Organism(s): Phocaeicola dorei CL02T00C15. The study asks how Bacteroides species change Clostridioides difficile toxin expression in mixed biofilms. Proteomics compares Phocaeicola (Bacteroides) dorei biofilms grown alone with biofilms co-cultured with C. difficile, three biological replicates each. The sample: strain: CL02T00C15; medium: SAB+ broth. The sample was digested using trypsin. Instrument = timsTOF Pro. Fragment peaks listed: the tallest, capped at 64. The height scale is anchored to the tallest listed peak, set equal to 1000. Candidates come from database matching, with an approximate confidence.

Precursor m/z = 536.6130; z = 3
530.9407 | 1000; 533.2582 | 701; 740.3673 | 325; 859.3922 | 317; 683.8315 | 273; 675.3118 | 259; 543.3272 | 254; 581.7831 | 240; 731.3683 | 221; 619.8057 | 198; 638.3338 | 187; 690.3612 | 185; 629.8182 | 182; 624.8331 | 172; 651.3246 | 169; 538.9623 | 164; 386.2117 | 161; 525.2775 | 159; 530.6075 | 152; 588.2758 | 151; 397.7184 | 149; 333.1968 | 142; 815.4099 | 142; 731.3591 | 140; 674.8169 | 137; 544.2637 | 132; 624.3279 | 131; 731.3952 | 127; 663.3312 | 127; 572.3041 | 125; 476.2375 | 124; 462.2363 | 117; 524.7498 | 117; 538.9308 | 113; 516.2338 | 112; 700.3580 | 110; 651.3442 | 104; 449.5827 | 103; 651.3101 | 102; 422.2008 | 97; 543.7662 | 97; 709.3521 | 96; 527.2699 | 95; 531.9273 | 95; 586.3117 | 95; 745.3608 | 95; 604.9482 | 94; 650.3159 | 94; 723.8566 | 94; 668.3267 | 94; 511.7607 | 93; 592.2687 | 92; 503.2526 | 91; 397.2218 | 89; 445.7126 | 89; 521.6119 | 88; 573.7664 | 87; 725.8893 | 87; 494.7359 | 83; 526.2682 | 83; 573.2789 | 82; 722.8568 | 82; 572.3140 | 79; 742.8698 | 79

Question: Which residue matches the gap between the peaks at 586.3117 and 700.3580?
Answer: The residue matching the gap of 114.0463 is asparagine (N), residue mass 114.0429.

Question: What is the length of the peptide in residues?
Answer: It has 13 residues.

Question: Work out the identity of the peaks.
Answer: 333.1968: y(2) | 543.3272: y(4) | 397.7184: y(6)²⁺ | 511.7607: y(8)²⁺ | 619.8057: y(10)²⁺ | 683.8315: y(11)²⁺ | 740.3673: y(12)²⁺ | 586.3117: b(5) | 700.3580: b(6) | 476.2375: b(8)²⁺ | 533.2582: b(9)²⁺ | 581.7831: b(10)²⁺ | 638.3338: b(11)²⁺ | 731.3683: b(12)²⁺ | 503.2526: y(8)-NH3²⁺ | 674.8169: y(11)-H2O²⁺ | 675.3118: y(11)-NH3²⁺ | 524.7498: b(9)-NH3²⁺ | 573.2789: b(10)-NH3²⁺ | 629.8182: b(11)-NH3²⁺ | 722.8568: b(12)-NH3²⁺ | 530.6075: parent-H2O³⁺ | 530.9407: parent-NH3³⁺ | 397.2218: internal PLW

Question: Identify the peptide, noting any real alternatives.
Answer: {"KLQTDNNHNPLWK": "99%"}

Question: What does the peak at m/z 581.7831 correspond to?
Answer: m/z 581.7831 = b(10)²⁺; the first 10 residues (KLQTDNNHNP), charge 2+.

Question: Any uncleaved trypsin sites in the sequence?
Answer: No cut occurred after K1, so the count is 1.

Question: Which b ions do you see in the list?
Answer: b5, b6, b8, b9, b10, b11 and b12.